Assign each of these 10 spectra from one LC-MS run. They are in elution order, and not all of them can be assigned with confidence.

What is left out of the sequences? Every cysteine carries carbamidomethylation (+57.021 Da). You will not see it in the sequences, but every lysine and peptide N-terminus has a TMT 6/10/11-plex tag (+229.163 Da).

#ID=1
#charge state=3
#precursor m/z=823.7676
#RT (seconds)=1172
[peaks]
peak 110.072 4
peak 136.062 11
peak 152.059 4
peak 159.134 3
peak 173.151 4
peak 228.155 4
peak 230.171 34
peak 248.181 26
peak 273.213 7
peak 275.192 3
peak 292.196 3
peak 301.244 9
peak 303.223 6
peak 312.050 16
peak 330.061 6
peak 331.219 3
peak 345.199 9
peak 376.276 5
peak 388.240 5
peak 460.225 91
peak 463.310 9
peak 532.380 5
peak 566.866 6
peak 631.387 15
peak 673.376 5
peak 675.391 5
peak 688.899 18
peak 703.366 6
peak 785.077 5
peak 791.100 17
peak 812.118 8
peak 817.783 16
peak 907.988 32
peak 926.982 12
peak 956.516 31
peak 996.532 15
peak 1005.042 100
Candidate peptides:
1. DDPPPPEDDENKEKR at M+1 | 99%
Labelled peaks: 1005.04 -> y13++; 460.23 -> b2; 230.17 -> tag ion; 907.99 -> y11++; 956.52 -> y12++; 688.90 -> y7++; 996.53 -> y13-NH3++; 631.39 -> y6++; 345.20 -> b1; 566.87 -> y5++; 532.38 -> y2

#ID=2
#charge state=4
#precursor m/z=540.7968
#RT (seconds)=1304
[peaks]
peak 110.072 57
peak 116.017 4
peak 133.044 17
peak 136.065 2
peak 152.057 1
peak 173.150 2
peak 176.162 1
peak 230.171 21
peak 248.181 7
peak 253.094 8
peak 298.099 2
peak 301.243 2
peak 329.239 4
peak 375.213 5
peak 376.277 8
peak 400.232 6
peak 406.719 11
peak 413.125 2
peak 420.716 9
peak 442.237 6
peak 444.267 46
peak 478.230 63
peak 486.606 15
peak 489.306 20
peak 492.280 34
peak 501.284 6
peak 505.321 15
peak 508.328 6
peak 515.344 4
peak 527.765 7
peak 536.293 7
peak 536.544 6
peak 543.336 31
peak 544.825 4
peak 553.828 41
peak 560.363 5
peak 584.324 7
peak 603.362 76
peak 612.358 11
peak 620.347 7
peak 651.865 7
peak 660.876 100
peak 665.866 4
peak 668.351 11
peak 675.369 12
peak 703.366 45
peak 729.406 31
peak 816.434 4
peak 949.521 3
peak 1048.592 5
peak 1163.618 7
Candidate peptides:
1. VDVCHDVEKDEK | 99%
Peptide ends: one end was not made by the enzyme
Labelled peaks: 660.88 -> y7++; 603.36 -> y6++; 478.23 -> b6++; 110.07 -> imm(H); 444.27 -> b2; 703.37 -> b4; 553.83 -> y5++; 729.41 -> y8++; 543.34 -> b3; 230.17 -> tag ion; 489.31 -> y4++; 133.04 -> imm(C(cam)); 486.61 -> y8+++; 505.32 -> y2; 675.37 -> a4; 420.72 -> b5++; 376.28 -> y1; 253.09 -> internal-HD; 536.29 -> precursor-H2O++++; 620.35 -> y3; 651.87 -> y7-H2O++; 527.77 -> b7++; 536.54 -> precursor-NH3++++; 544.83 -> y5-H2O++; 515.34 -> a3; 329.24 -> b1; 413.13 -> internal-CHD; 301.24 -> a1; 298.10 -> internal-CH

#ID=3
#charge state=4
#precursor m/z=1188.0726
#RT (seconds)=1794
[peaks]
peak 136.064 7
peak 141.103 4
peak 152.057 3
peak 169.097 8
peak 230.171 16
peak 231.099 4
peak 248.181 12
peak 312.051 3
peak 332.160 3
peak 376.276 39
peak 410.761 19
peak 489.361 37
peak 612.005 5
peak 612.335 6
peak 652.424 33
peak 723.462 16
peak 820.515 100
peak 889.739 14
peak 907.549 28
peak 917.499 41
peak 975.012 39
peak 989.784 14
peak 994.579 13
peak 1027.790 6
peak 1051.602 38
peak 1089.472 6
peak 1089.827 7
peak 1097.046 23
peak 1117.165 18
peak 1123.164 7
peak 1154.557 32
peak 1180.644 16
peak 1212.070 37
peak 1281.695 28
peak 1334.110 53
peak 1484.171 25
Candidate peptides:
1. TRNEFVQKGEADDEDDDEDGQDNQGTVTEGSSPAYLK at M+2 | 85%
2. TRNEFVQKGEADDEDDDEDGQDN(deam)QGTVTEGSSPAYLK at M+1 | 10%
Deamidation and a 13C precursor both add about 1 Da.
Labelled peaks under the best match: 820.52 -> y5; 1334.11 -> b19++; 917.50 -> b12++; 376.28 -> y1; 975.01 -> b13++; 1051.60 -> y8; 489.36 -> y2; 1212.07 -> b17++; 652.42 -> y3; 1154.56 -> b16++; 907.55 -> y6; 1281.70 -> y10; 1484.17 -> b22++; 1097.05 -> b15++; 410.76 -> y5++; 723.46 -> y4; 1180.64 -> y9; 230.17 -> tag ion; 889.74 -> b19+++; 989.78 -> b22+++; 994.58 -> y7; 169.10 -> internal-PA; 1123.16 -> b26+++; 612.34 -> b12+++ isotope; 1027.79 -> b23+++; 612.01 -> b12+++; 141.10 -> internal-PA-CO; 231.10 -> internal-TE; 332.16 -> internal-PAY

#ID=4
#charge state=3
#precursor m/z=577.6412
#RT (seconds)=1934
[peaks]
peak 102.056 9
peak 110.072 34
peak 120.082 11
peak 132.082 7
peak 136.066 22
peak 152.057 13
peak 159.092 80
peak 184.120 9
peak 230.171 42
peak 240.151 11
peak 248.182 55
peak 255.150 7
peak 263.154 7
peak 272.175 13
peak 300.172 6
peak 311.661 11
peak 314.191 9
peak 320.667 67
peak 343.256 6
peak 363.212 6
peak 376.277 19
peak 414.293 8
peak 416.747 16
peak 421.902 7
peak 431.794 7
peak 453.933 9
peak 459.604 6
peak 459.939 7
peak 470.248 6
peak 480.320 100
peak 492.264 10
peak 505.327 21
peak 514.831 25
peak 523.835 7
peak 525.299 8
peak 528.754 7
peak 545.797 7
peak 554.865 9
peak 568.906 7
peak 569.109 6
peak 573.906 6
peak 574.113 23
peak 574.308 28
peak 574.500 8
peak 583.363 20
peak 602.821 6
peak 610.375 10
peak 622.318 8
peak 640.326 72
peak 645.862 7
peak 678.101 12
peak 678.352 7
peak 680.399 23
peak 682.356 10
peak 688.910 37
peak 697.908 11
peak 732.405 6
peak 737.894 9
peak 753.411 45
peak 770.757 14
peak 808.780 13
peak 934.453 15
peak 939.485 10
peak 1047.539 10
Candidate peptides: unknown

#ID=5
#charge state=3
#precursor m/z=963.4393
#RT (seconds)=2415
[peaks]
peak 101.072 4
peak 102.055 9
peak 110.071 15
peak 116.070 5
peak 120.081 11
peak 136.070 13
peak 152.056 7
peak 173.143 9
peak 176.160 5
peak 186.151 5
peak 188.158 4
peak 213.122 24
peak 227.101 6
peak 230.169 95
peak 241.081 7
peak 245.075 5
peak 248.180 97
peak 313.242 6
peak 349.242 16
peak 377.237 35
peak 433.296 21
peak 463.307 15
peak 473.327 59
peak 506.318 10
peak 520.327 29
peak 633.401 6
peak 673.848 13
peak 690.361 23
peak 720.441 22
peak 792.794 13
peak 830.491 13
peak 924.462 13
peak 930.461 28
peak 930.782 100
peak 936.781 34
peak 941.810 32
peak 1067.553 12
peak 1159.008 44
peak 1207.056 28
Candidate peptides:
1. FPTDYASTSEDEFGSNRNS(ph)PK at M+1 | 80%
2. FPTDYASTSEDEFGS(ph)NRNSPK at M+1 | 5%
3. anything else | 15%
The peaks do not settle the modification site.
Labelled peaks under the best match: 230.17 -> tag ion; 473.33 -> y2; 1159.01 -> b19-H3PO4++; 377.24 -> b1; 930.46 -> precursor-H3PO4+++; 1207.06 -> y20-H3PO4++; 690.36 -> b4; 349.24 -> a1; 924.46 -> b6; 673.85 -> y10-H3PO4++; 120.08 -> imm(F); 102.06 -> imm(E)

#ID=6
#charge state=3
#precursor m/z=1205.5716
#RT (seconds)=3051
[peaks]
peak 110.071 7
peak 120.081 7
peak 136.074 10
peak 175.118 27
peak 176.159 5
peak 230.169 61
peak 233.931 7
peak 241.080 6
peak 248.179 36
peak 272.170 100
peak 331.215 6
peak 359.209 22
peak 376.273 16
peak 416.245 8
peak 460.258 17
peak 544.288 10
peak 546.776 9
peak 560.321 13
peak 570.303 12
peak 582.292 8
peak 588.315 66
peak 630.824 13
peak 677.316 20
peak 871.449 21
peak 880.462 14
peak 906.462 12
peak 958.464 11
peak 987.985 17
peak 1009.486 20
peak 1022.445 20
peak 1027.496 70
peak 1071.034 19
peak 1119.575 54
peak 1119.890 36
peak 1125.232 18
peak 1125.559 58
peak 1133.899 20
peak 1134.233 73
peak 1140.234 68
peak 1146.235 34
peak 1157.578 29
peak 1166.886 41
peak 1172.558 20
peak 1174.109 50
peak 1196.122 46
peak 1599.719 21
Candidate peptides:
1. ETQPWSS(ph)PKGSEGYLAATYPTVGQTS(ph)PR at M+1 | 70%
2. ETQPWS(ph)SPKGSEGYLAATYPTVGQTS(ph)PR at M+1 | 5%
3. ETQPWSS(ph)PKGSEGYLAATYPTVGQT(ph)SPR at M+1 | 5%
4. anything else | 20%
The peaks do not settle the modification site.
Labelled peaks under the best match: 272.17 -> y2; 1027.50 -> b7-H3PO4; 588.32 -> b3; 230.17 -> tag ion; 1196.12 -> y21-H3PO4++; 175.12 -> y1; 359.21 -> b1; 871.45 -> b5; 1172.56 -> precursor-H3PO4+++; 1022.45 -> y9; 460.26 -> b2; 987.99 -> b14-H3PO4++; 560.32 -> a3; 570.30 -> b3-H2O; 906.46 -> b13-H3PO4++; 958.46 -> b6; 136.07 -> imm(Y); 331.22 -> a1

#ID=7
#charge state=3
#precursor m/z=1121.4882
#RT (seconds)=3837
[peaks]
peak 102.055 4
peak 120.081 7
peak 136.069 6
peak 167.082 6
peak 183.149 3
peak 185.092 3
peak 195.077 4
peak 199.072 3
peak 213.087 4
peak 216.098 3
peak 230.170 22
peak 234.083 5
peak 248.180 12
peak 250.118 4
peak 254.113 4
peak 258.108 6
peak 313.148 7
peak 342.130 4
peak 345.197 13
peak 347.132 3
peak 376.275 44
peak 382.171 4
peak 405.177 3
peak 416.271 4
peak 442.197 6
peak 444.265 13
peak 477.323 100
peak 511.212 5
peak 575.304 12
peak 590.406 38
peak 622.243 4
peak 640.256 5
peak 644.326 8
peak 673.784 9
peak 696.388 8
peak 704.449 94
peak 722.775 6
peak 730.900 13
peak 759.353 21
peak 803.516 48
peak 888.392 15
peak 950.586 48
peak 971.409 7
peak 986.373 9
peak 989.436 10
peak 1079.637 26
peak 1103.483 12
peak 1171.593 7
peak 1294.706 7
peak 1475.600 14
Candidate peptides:
1. DVMS(ph)DETNNEETES(ph)PSQEFVNITK at M+1 | 98%
Labelled peaks: 477.32 -> y2; 704.45 -> y4; 803.52 -> y5; 950.59 -> y6; 376.28 -> y1; 590.41 -> y3; 1079.64 -> y7; 230.17 -> tag ion; 759.35 -> b5-H3PO4; 888.39 -> b6-H3PO4; 1475.60 -> b11-H3PO4; 444.27 -> b2; 345.20 -> b1; 730.90 -> y11-H3PO4++; 1103.48 -> b8-H3PO4; 575.30 -> b3; 989.44 -> b7-H3PO4; 986.37 -> b6; 696.39 -> y10++; 644.33 -> b4-H3PO4; 313.15 -> internal-PSQ; 120.08 -> imm(F); 167.08 -> internal-PS-H2O; 258.11 -> internal-QE; 416.27 -> a2; 102.06 -> imm(E); 216.10 -> internal-TN; 405.18 -> internal-QEF; 185.09 -> internal-PS

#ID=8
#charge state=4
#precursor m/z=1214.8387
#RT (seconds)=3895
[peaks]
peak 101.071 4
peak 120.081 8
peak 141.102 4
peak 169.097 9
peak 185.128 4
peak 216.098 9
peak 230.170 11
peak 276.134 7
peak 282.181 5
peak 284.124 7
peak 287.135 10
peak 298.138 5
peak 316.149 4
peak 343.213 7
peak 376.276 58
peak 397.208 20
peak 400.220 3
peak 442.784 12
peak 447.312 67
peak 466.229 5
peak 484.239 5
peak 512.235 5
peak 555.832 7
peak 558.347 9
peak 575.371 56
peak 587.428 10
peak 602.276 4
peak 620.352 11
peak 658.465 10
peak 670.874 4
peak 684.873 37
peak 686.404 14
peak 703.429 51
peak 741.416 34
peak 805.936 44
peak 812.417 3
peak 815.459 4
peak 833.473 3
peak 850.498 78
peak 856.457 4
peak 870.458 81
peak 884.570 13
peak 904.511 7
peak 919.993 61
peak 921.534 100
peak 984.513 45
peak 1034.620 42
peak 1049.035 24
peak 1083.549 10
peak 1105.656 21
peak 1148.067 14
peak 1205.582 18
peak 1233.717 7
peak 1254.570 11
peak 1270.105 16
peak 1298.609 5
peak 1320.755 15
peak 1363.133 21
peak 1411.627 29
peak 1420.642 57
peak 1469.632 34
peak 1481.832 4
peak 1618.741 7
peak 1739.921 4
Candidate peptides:
1. KAPEPEEEIEEVEES(ph)EDEGEDPALDSLSQAIAFQQAK at M+2 | 99%
Labelled peaks: 921.53 -> y6; 870.46 -> b11++; 850.50 -> y5; 447.31 -> y2; 919.99 -> b12++; 376.28 -> y1; 1420.64 -> b21-H3PO4++; 575.37 -> y3; 703.43 -> y4; 984.51 -> b13++; 805.94 -> b10++; 1034.62 -> y7; 684.87 -> b8++; 1469.63 -> b21++; 741.42 -> b9++; 1049.04 -> b14++; 1105.66 -> y8; 1363.13 -> b20-H3PO4++; 397.21 -> internal-DPAL; 1205.58 -> b17-H3PO4++; 1270.11 -> b18-H3PO4++; 1320.76 -> y10; 686.40 -> y4-NH3; 1148.07 -> b16-H3PO4++; 442.78 -> b4++; 620.35 -> b7++; 1254.57 -> b17++; 230.17 -> tag ion; 658.47 -> b2; 1083.55 -> b15-H3PO4++; 587.43 -> b1; 287.14 -> internal-SQA; 216.10 -> internal-SQ; 558.35 -> y3-NH3; 169.10 -> internal-AP; 120.08 -> imm(F); 1618.74 -> b25-H3PO4++; 904.51 -> y6-NH3; 1233.72 -> y9; 284.12 -> internal-DPA; 555.83 -> b6++; 276.13 -> internal-FQ; 1298.61 -> b19-H3PO4++; 484.24 -> internal-PALDS; 298.14 -> internal-APE; 282.18 -> internal-PAL; 316.15 -> internal-LDS; 101.07 -> imm(Q); 1481.83 -> b9; 1739.92 -> b11; 185.13 -> internal-AL; 141.10 -> internal-AP-CO; 833.47 -> y5-NH3; 400.22 -> internal-LSQA

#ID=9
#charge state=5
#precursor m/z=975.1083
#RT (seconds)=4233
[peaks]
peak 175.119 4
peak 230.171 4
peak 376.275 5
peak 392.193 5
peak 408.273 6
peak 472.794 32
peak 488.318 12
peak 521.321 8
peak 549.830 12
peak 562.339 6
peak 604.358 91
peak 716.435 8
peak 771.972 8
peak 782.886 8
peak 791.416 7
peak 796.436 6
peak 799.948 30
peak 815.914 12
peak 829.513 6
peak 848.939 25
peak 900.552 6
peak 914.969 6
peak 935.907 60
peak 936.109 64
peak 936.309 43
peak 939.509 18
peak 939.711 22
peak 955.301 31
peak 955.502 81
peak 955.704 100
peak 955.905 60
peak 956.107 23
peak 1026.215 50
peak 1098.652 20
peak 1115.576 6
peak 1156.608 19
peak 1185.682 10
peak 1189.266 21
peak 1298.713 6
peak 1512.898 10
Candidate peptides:
1. VKEEPPS(ph)PPQS(ph)PRVEEASPGRPSSVDTLLSPTALIDSILR at M+1 | 70%
2. VKEEPPS(ph)PPQSPRVEEAS(ph)PGRPSSVDTLLSPTALIDSILR at M+1 | 10%
3. anything else | 20%
The peaks do not settle the modification site.
Labelled peaks under the best match: 604.36 -> b7-H3PO4++; 1026.22 -> y29+++; 472.79 -> b4++; 848.94 -> b11-H3PO4++; 1098.65 -> y10; 549.83 -> y10++; 488.32 -> y4; 1185.68 -> y11; 1512.90 -> y14; 521.32 -> b5++; 716.44 -> y6; 900.55 -> y8; 829.51 -> y7; 408.27 -> b3++; 230.17 -> tag ion; 175.12 -> y1

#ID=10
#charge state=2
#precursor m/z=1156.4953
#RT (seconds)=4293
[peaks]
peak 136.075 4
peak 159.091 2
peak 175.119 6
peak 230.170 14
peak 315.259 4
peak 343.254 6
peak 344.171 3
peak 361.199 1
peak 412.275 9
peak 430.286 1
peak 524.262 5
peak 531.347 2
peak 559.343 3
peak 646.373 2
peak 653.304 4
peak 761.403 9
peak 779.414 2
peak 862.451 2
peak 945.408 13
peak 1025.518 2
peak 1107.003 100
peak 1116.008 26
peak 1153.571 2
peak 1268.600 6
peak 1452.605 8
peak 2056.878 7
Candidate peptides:
1. LSFS(ph)DTYQDYEEYWR at M+1 | 55%
2. LS(ph)FSDTYQDYEEYWR at M+1 | 35%
The peaks do not settle the modification site.
Labelled peaks under the best match: 1107.00 -> precursor-H3PO4++; 230.17 -> tag ion; 945.41 -> y6; 412.28 -> b2-H2O; 761.40 -> b5-H3PO4; 1452.61 -> y10; 1268.60 -> b9-H3PO4; 175.12 -> y1; 343.25 -> b1; 524.26 -> y3; 315.26 -> a1; 653.30 -> y4; 136.08 -> imm(Y); 559.34 -> b3-H2O; 344.17 -> y2-NH3; 159.09 -> imm(W); 1153.57 -> b8-H3PO4; 1025.52 -> b7-H3PO4; 862.45 -> b6-H3PO4; 646.37 -> b4-H3PO4; 430.29 -> b2; 361.20 -> y2

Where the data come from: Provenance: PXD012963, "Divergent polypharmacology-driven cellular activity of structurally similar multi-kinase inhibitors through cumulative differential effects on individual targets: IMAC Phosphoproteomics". Sample: Homo sapiens. Experimental condition: strain: NCI-H1155; material: cells; health: lung cancer cell line; dose: 1 µM; time: 3 h; extract: IMAC phosphopeptide enrichment; tmt channels: DMSO vehicle, foretinib, cabozantinib (duplicates each). Digest: trypsin. Instrument: Q Exactive.